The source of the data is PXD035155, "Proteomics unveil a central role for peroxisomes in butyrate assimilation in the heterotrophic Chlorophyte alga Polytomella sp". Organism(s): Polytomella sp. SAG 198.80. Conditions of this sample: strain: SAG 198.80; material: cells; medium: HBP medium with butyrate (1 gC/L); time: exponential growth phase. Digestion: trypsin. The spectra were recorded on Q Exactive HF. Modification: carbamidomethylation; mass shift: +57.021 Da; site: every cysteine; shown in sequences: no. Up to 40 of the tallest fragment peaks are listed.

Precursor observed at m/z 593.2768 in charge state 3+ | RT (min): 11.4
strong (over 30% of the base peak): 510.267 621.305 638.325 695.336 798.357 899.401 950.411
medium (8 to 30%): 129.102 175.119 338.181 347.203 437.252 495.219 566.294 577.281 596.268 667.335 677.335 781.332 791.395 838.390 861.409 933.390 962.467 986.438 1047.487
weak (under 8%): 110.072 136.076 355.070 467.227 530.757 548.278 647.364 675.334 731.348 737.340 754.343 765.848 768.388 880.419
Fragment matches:
ion	m/z
y1	175.119
y3	347.203
y4	510.267
y5	638.325
y6	798.357
y7	899.401
y8	986.438
b3	338.181
b4	437.252
b5	566.294
b6	695.336
y5-17	621.305
y6-17	781.332
b5-18	548.278
b8-18	861.409
b9-18	962.467
THVE internal	467.227
HVEE internal	495.219
immonium H	110.072
immonium Y	136.076
Match: VTHVEEPSTCQYTAR (prob. 99%)
Mods: only the fixed ones
Formula: C74H116N22O27S
Error: -0.9 ppm
Share of listed intensity explained: 74%
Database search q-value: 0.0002